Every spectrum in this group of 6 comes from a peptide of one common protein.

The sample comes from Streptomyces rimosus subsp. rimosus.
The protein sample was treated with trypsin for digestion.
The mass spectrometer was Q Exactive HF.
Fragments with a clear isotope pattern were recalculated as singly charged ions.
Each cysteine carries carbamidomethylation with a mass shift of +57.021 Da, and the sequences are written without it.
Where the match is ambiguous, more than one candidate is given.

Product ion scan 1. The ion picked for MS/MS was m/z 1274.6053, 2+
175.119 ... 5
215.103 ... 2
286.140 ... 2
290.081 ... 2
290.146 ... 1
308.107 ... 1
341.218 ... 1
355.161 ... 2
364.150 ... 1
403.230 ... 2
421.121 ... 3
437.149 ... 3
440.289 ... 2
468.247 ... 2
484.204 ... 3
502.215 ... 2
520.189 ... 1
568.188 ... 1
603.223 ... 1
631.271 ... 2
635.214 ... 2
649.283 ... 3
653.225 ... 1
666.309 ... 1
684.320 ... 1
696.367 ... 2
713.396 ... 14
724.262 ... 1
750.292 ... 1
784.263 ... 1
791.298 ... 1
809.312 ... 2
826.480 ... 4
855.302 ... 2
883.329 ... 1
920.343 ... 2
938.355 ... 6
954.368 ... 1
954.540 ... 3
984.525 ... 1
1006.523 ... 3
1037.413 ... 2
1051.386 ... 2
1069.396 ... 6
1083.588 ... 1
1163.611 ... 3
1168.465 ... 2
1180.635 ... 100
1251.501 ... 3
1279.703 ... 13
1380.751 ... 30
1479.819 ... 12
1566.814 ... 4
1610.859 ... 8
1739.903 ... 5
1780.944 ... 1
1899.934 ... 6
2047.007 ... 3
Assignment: DVASEFCEMVTVPEQLPNVLDR
Probability correct: 99%
Peak labels: y1 = 175.119, b2 = 215.103, b3 = 286.140, int. CE = 290.081, y2 = 290.146, int. FC = 308.107, b4-H2O = 355.161, int. SEF = 364.150, y3 = 403.230, int. CEM = 421.121, int. EFC = 437.149, int. PEQL = 468.247, b5-H2O = 484.204, b5 = 502.215, int. CEMV = 520.189, int. FCEM = 568.188, b6-H2O = 631.271, b6 = 649.283, y6-NH3 = 696.367, y6 = 713.396, b7-H2O = 791.298, b7 = 809.312, y7 = 826.480, b8-H2O = 920.343, b8 = 938.355, y8 = 954.540, b9-H2O = 1051.386, b9 = 1069.396, y9 = 1083.588, y10-NH3 = 1163.611, b10 = 1168.465, y10 = 1180.635, b11-H2O = 1251.501, y11 = 1279.703, y12 = 1380.751, y13 = 1479.819, y14 = 1610.859, y15 = 1739.903, y16 = 1899.934, y17 = 2047.007

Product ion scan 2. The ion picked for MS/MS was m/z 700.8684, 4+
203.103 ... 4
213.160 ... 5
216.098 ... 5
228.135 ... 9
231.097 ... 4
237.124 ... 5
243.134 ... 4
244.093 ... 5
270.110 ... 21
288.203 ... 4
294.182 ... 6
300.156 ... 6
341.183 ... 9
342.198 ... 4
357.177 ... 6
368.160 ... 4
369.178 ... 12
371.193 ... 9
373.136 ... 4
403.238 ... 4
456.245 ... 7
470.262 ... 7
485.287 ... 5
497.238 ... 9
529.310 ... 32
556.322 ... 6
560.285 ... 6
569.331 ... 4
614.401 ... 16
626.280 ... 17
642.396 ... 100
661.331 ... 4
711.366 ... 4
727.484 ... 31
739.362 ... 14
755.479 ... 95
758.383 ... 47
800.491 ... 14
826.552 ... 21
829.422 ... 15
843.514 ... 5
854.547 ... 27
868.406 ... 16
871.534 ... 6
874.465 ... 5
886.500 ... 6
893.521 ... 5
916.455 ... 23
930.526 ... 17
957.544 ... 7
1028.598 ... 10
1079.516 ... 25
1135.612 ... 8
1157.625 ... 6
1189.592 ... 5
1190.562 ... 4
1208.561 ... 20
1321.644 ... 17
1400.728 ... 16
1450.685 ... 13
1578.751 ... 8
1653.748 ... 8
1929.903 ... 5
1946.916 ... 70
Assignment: RTVTAIIVPGDVQELEYSAPTHEFK
Probability correct: 99%
Peak labels: int. IV = 213.160, int. VQ = 228.135, int. EL = 243.134, int. PGD = 270.110, y2 = 294.182, int. VQE = 357.177, int. THE = 368.160, int. VPGD = 369.178, int. QEL = 371.193, int. VQEL = 470.262, int. PGDVQ = 497.238, b5 = 529.310, y4 = 560.285, a6 = 614.401, int. PGDVQE = 626.280, b6 = 642.396, y5 = 661.331, a7 = 727.484, b7 = 755.479, y6 = 758.383, a8 = 826.552, y7 = 829.422, b8 = 854.547, y8 = 916.455, y9 = 1079.516, y10 = 1208.561, y11 = 1321.644, precursor++ = 1400.728, y12 = 1450.685, y13 = 1578.751, y17-NH3 = 1929.903, y17 = 1946.916

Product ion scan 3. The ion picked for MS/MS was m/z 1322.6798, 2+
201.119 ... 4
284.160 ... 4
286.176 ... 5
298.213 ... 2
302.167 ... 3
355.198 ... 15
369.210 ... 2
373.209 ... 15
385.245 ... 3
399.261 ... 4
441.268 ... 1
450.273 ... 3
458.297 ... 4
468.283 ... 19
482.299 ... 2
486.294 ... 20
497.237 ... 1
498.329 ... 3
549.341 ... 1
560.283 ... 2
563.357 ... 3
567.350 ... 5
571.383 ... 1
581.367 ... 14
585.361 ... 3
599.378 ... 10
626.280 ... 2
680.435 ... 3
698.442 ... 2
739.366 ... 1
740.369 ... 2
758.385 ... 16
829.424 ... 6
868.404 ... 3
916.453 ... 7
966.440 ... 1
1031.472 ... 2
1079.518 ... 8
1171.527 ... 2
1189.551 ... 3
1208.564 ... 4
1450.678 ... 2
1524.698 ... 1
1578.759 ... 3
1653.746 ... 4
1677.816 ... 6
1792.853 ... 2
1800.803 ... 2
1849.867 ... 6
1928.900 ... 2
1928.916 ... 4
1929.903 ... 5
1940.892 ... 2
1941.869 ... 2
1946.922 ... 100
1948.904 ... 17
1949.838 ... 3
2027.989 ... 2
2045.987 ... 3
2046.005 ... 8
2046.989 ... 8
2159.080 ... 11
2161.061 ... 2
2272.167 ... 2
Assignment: TVTAIIVPGDVQELEYSAPTHEFK
Probability correct: 99%
Peak labels: b3-H2O = 284.160, int. TAI = 286.176, int. AII = 298.213, b4-H2O = 355.198, b4 = 373.209, int. VTAI = 385.245, int. TAII = 399.261, a5 = 458.297, b5-H2O = 468.283, b5 = 486.294, int. PGDVQ = 497.237, y4 = 560.283, a6 = 571.383, b6-H2O = 581.367, b6 = 599.378, int. PGDVQE = 626.280, b7-H2O = 680.435, b7 = 698.442, y6-H2O = 740.369, y6 = 758.385, y7 = 829.424, y8 = 916.453, y9 = 1079.518, y10 = 1208.564, y12 = 1450.678, y13 = 1578.759, y14 = 1677.816, y15 = 1792.853, y16 = 1849.867, y17-H2O = 1928.900, y17-NH3 = 1929.903, y17 = 1946.922, y18-H2O = 2027.989, y18 = 2045.987, y19 = 2159.080, y20 = 2272.167

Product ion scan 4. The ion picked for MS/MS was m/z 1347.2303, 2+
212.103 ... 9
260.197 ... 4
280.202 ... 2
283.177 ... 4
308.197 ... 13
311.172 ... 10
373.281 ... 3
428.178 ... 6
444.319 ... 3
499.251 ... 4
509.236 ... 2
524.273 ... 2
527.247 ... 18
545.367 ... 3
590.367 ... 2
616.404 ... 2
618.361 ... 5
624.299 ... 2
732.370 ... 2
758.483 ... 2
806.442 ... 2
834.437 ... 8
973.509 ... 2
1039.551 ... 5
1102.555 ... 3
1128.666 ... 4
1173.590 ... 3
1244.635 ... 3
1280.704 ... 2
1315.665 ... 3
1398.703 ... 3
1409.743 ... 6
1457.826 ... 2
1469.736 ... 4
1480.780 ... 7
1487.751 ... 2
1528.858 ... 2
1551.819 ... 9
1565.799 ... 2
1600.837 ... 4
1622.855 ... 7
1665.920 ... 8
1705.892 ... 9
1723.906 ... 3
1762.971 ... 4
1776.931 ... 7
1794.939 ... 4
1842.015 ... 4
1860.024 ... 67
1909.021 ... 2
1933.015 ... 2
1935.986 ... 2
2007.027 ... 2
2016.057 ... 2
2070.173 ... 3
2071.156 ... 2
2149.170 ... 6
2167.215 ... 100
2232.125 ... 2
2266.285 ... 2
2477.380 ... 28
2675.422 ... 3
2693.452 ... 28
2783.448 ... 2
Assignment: TDPNVPPIPPHATLDQIEAAATAILK
Probability correct: 99%
Peak labels: int. PN = 212.103, y2 = 260.197, int. PPI = 308.197, int. PNV = 311.172, y3 = 373.281, b4 = 428.178, y4 = 444.319, a5 = 499.251, b5-H2O = 509.236, b5 = 527.247, y5 = 545.367, y6 = 616.404, int. PNVPPI = 618.361, b6 = 624.299, y8 = 758.483, a8 = 806.442, b8 = 834.437, y11 = 1128.666, y14 = 1457.826, y15 = 1528.858, b15 = 1565.799, y16 = 1665.920, y17 = 1762.971, y18-H2O = 1842.015, y18 = 1860.024, b18 = 1935.986, b19 = 2007.027, y20 = 2070.173, y21 = 2167.215, b22-H2O = 2232.125, y22 = 2266.285, y24 = 2477.380, precursor = 2693.452

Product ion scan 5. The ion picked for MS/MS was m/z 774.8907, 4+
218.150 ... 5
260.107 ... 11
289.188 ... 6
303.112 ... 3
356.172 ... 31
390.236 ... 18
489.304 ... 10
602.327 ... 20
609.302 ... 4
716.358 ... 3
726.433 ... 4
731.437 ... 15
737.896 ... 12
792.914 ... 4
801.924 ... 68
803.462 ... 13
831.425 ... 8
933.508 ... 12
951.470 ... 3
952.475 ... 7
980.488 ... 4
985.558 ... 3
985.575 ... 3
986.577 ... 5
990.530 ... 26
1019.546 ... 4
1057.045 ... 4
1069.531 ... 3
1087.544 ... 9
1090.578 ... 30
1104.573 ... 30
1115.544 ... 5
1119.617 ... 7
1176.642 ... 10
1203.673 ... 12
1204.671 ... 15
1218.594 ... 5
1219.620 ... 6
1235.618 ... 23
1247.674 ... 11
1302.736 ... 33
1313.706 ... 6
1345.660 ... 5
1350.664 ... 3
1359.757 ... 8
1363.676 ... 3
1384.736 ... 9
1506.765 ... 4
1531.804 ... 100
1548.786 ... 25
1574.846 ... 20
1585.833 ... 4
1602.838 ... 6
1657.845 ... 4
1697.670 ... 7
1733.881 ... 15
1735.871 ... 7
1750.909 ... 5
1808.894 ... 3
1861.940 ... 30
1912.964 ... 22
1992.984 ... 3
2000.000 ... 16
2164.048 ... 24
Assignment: FAHPERPALAIVGDGAMQMNGMAELVTAAK
Probability correct: 99%
Peak labels: y2 = 218.150, int. MQ = 260.107, y3 = 289.188, int. MNG = 303.112, b3 = 356.172, y4 = 390.236, y5 = 489.304, y12-H2O++ = 609.302, y7 = 731.437, b14++ = 737.896, b16-H2O++ = 792.914, b16++ = 801.924, y9 = 933.508, y10 = 990.530, b9 = 1019.546, y11-NH3 = 1087.544, b10 = 1090.578, y11 = 1104.573, b11 = 1203.673, b11 M+1 = 1204.671, y12-NH3 = 1218.594, y12 = 1235.618, b12 = 1302.736, y13-H2O = 1345.660, b13 = 1359.757, y13 = 1363.676, b15 = 1531.804, precursor++ = 1548.786, a16 = 1574.846, b16 = 1602.838, b17 = 1733.881, b18 = 1861.940, b19 = 1992.984, b21 = 2164.048

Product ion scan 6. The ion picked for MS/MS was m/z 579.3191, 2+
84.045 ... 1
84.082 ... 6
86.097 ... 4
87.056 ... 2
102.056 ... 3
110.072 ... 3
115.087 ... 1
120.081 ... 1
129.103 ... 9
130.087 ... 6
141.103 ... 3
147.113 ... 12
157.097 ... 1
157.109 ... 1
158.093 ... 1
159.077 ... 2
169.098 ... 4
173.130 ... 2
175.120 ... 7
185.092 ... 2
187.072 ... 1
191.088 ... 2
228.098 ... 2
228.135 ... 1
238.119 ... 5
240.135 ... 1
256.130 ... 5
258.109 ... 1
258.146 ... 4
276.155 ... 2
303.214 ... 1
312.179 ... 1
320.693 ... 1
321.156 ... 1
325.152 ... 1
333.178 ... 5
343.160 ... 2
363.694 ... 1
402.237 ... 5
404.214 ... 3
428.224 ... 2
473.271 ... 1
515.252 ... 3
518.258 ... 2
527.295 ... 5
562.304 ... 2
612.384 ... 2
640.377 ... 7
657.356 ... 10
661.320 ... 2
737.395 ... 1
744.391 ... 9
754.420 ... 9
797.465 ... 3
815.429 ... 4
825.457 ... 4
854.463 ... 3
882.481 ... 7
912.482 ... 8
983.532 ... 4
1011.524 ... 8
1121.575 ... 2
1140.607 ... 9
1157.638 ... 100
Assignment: RAAEVLNAGEK
Probability correct: 99%
Peak labels: immonium E-H2O = 84.045, immonium K-NH3 = 84.082, immonium L/I = 86.097, immonium N = 87.056, immonium E = 102.056, y1-H2O = 129.103, y1-NH3 = 130.087, y1 = 147.113, int. AGE = 258.109, y2-H2O = 258.146, y2 = 276.155, b6-NH3++ = 312.179, b6++ = 320.693, y3 = 333.178, y4 = 404.214, b4 = 428.224, y5 = 518.258, b5 = 527.295, a6 = 612.384, b6 = 640.377, b7-NH3 = 737.395, b7 = 754.420, a8 = 797.465, b8 = 825.457, b9 = 882.481, y9-H2O = 912.482, a10 = 983.532, b10 = 1011.524

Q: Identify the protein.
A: Thiamine pyrophosphate-containing protein YdaP (ydaP, A0ABY3YWH3).

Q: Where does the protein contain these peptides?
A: DVASEFCEMVTVPEQLPNVLDR (124-145), RTVTAIIVPGDVQELEYSAPTHEFK (154-178), TVTAIIVPGDVQELEYSAPTHEFK (155-178), RAAEVLNAGEK (200-210), FAHPERPALAIVGDGAMQMNGMAELVTAAK (429-458), TDPNVPPIPPHATLDQIEAAATAILK (545-570).

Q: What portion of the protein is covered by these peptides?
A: 19% coverage, from 114 of 601 residues.